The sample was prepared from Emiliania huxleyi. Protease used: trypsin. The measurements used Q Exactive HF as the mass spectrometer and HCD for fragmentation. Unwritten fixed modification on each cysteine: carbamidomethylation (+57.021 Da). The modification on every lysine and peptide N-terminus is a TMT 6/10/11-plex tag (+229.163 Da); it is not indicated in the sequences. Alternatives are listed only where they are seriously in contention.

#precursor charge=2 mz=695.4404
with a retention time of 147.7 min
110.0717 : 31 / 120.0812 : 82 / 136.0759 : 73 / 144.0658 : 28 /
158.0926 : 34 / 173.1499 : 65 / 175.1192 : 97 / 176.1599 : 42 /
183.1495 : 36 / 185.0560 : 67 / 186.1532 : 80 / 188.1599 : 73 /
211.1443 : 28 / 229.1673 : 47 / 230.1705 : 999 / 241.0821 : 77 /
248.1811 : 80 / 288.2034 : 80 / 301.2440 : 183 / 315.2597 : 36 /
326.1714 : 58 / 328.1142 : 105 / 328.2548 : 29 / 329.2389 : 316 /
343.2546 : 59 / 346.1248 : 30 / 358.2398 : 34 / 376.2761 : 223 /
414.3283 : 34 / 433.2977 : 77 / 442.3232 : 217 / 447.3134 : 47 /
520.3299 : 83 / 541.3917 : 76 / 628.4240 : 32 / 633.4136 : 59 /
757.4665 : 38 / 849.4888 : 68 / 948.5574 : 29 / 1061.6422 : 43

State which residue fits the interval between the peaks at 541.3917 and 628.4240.
That is a gap of 87.0323, so it matches serine (S) (residue mass 87.0320).

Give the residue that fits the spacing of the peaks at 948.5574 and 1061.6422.
It works out to 113.0848, which fits leucine or isoleucine (L/I) (residue mass 113.0841).

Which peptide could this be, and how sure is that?
VLVSELSGK
Chance of being right: 99%

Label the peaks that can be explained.
ion	m/z
y1 +K	376.2761
y2 +G	433.2977
y3 +S	520.3299
y4 +L	633.4136
y6 +SE	849.4888
y7 +V	948.5574
y8 +L	1061.6422
b1 +V	329.2389
b2 +L	442.3232
b3 +V	541.3917
b4 +S	628.4240
b5 +E	757.4665
a1	301.2440
a2	414.3283
cleaved tag	230.1705

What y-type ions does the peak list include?
y1, y2, y3, y4, y6, y7 and y8.

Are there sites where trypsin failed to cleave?
Count: 0.

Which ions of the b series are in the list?
b1, b2, b3, b4 and b5.